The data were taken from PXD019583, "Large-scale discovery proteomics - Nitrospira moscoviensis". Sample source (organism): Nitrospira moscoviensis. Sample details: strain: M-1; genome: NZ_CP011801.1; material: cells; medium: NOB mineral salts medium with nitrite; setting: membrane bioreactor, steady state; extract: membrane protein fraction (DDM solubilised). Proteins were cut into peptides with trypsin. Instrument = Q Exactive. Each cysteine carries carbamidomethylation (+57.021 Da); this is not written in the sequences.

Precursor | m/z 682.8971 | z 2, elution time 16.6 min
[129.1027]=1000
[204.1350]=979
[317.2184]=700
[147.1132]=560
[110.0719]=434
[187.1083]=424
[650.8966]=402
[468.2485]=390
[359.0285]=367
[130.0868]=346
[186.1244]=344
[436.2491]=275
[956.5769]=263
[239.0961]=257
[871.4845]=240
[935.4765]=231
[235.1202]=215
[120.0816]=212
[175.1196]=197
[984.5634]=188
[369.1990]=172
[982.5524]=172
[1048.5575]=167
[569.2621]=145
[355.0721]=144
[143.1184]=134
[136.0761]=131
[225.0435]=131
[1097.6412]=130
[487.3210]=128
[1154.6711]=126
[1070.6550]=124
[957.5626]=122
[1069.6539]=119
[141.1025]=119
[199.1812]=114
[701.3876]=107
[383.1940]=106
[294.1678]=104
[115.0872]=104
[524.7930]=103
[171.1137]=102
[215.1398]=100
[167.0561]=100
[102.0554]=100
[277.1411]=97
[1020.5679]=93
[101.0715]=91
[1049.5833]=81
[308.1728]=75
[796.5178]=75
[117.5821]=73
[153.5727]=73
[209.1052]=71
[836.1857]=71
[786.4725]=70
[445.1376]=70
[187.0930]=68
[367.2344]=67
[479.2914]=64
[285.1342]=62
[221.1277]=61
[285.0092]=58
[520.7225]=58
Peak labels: 129.10 [y1-H2O+], 204.14 [y2+], 317.22 [y3+], 147.11 [y1+], 110.07 [imm H], 187.11 [y2-NH3+], 650.90 [parent-CH4SO++], 468.25 [b9++], 130.09 [y1-NH3+], 186.12 [y2-H2O+], 871.48 [b9-CH4SO+], 935.48 [b9+], 1048.56 [b10+], 569.26 [b5+], 487.32 [y5+], 701.39 [b7-CH4SO+], 383.19 [b7++], 294.17 [b2+], 524.79 [b10++], 277.14 [b2-NH3+], 796.52 [y8+], 367.23 [PVLG internal]
Suggested sequence: HRAGM[+15.9949]PVLGILGK 0.99
Monoisotopic mass: 1363.7758 Da
Error: +2.8 ppm
Intensity explained: 57%
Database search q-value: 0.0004
Neutral mass: 1363.780 Da